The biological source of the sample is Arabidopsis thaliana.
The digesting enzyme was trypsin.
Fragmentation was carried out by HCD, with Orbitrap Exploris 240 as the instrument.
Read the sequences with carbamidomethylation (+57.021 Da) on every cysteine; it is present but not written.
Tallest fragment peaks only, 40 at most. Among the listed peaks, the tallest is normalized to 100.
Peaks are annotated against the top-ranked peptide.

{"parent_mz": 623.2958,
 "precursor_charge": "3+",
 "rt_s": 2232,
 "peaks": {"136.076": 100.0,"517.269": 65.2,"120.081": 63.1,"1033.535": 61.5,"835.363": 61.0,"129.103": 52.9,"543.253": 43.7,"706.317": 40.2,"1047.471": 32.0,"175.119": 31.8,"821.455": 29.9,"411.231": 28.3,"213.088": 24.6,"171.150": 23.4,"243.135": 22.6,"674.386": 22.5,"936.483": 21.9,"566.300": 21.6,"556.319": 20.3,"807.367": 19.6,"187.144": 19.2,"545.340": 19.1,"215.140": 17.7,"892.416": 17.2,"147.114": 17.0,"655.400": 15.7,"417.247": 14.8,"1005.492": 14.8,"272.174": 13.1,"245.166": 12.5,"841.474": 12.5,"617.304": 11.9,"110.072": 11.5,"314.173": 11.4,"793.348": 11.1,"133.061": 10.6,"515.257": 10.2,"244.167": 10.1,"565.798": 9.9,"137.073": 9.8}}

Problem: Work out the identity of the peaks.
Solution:
  120.08 immonium F
  136.08 immonium Y
  175.12 y1
  213.09 internal-PD
  215.14 internal-LE-CO
  243.14 internal-LE
  411.23 y6 2+
  417.25 y3
  515.26 a5
  517.27 y8 2+
  543.25 b5
  545.34 y4
  674.39 y5
  706.32 b6
  807.37 a7
  821.46 y6
  835.36 b7
  936.48 y7
  1033.54 y8

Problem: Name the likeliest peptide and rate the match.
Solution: N(deam)RDGVYEPDFEKLER
P(correct): 95%
Other candidates: n/a

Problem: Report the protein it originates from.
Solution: Chlorophyll a-b binding protein, chloroplastic (AN1_LOCUS1714, A0A654EA44), residues 209 to 223; number of other genes with the same peptide: 3.

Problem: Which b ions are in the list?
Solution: b5, b6 and b7.

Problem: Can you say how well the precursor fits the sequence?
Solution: By calculation the m/z is 623.2989, which means an error of -4.9 ppm.

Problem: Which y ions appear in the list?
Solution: y1, y3, y4, y5, y6, y7 and y8.